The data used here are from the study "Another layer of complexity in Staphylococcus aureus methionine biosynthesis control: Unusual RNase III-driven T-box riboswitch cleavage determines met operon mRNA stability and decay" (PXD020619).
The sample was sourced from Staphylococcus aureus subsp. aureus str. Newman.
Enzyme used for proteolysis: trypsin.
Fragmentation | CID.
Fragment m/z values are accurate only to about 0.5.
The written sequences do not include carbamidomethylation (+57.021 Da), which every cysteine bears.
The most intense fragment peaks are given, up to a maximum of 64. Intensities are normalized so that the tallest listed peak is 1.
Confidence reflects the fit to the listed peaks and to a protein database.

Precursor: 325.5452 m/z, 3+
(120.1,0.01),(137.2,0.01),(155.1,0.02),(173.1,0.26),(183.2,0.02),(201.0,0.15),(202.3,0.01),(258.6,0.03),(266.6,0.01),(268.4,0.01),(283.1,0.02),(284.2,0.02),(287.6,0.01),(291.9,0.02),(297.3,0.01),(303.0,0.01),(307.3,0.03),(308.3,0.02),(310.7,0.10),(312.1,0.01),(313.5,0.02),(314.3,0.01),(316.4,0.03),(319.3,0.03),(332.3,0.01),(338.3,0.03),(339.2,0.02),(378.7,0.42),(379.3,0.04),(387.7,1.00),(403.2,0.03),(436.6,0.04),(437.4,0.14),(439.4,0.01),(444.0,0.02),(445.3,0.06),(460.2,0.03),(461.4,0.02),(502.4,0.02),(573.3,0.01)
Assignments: y7++ 387.7, y8++ +V 437.4, y7-H2O++ 378.7, b2-H2O+ 183.2, a2+ 173.1, b2+ or b4++ 201.0
Rank 1: TVEALGLK(+8.01)K(+8.01), good, 95%
Mods: a heavy SILAC label on K8 and a heavy SILAC label on K9
Formula: C31[13C]12H79N7[15N]4O13
Backbone bonds with an ion: 2 of 8
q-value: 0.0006
Protein: Large ribosomal subunit protein uL30 (rpmD, A6QJ74)
Protein positions: 22-30
Organism: Staphylococcus aureus
Observed mass: 973.614 Da
Residues whose order the peaks leave open: E3-K9